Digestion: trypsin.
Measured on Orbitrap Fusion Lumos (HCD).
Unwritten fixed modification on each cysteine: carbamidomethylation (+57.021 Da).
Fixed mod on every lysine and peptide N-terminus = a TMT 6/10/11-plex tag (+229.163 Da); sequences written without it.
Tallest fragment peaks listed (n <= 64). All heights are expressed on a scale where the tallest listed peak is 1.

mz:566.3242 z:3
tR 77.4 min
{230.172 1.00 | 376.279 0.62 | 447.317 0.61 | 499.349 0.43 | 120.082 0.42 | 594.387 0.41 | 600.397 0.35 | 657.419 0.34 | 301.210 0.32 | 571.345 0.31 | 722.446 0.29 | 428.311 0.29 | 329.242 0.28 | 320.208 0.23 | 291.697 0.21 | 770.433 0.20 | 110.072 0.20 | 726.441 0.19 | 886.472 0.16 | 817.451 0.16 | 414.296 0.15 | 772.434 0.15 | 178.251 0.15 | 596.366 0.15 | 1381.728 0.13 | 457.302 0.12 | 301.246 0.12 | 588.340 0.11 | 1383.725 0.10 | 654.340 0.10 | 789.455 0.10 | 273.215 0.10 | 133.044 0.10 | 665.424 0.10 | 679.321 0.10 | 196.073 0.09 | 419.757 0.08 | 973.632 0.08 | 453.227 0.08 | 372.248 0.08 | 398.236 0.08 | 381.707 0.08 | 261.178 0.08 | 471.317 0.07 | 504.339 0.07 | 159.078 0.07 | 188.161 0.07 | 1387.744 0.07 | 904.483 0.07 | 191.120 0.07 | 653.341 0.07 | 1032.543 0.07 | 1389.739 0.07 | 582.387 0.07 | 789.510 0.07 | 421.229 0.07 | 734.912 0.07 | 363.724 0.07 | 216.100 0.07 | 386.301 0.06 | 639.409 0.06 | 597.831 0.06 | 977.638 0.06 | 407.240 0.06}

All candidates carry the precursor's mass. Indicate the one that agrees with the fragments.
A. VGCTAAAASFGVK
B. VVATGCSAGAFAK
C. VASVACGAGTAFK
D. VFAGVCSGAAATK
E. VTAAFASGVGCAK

VVATGCSAGAFAK, labeled B.

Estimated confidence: secure, 99%
Ion assignments:
230.172 → cleaved tag
376.279 → y1
447.317 → y2
499.349 → b3
120.082 → imm F
594.387 → y3
600.397 → b4
657.419 → b5
722.446 → y5
428.311 → b2
329.242 → b1
886.472 → b7-H2O
817.451 → b6
301.246 → a1
789.455 → a6
133.044 → imm C(cam)
665.424 → y4
159.078 → int. TG
904.483 → b7
1032.543 → b9
582.387 → b4-H2O
216.100 → int. SAG
639.409 → b5-H2O